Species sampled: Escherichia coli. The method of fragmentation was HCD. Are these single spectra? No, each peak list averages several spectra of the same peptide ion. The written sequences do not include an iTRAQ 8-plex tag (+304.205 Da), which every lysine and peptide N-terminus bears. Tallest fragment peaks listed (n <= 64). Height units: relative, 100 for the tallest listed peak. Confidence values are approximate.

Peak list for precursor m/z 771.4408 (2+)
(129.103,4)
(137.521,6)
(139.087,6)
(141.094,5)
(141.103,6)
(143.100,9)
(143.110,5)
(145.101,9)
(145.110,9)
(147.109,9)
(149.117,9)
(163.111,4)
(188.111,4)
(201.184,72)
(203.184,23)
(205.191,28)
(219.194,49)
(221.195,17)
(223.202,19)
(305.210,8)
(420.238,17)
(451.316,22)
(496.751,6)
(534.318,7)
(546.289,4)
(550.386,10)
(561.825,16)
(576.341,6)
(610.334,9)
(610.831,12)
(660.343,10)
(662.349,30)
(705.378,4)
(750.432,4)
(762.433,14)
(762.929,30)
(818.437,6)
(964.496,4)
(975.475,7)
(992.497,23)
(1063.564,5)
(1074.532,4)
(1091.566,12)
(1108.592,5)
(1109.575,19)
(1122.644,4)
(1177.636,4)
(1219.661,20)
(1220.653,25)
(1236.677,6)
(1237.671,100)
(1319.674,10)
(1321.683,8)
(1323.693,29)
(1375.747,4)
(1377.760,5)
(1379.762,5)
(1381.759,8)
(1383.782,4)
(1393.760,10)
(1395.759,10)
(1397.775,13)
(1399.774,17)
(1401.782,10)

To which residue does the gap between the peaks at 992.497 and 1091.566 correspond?
The peaks are 99.069 apart, matching valine (V) with residue mass 99.068.

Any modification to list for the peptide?
Negative.

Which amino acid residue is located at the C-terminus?
It is lysine (K).

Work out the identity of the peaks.
451.316: y1 +K, 550.386: y2 +V, 1122.644: y7, 561.825: y7++, 420.238: b1 +D, 576.341: b2 +R, 705.378: b3 +E, 992.497: b6 +TGE, 496.751: b6++, 1091.566: b7 +V, 546.289: b7++, 975.475: b6-NH3, 1074.532: b7-NH3, 964.496: a6, 1063.564: a7, 762.433: parent-H2O++, 762.929: parent-NH3++, 305.210: intact tag

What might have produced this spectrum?
1. DRETGEVK, probability 99%

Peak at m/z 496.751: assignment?
m/z 496.751, ion b6++, the first 6 residues (DRETGE), charge 2+.